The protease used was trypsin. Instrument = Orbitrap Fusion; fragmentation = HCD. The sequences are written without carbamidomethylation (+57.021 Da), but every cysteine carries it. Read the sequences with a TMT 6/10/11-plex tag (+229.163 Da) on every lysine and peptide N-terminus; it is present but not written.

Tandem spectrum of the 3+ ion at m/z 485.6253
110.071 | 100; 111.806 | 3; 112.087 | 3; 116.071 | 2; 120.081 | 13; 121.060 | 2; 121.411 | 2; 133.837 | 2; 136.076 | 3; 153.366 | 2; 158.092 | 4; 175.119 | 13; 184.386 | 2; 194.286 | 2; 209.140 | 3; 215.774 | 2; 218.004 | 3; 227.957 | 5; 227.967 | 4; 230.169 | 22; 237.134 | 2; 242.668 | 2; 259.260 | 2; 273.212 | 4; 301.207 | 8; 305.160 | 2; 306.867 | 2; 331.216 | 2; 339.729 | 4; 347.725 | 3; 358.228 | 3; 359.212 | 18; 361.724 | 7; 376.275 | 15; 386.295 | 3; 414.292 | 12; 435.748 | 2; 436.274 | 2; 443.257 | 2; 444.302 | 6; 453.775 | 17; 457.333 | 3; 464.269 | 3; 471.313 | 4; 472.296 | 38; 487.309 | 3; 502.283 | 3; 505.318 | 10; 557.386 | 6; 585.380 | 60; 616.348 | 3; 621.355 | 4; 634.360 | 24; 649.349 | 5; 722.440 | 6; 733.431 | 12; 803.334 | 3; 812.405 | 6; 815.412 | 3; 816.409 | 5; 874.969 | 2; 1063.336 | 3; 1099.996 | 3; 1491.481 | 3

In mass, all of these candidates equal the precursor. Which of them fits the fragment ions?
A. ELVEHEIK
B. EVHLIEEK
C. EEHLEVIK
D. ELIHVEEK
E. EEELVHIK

Choose D, ELIHVEEK.

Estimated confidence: 99%
Fragment ions: imm H 110.07, b3 585.38, b2 472.30, y3 634.36, whole tag 230.17, b1 359.21, y1 376.28, y4 733.43, y2 505.32, b4²⁺ 361.72, a2 444.30, a3 557.39, b4 722.44, internal HV-CO 209.14, y2-H2O 487.31, y3-H2O 616.35, a1 331.22, y5²⁺ 435.75, internal HV 237.13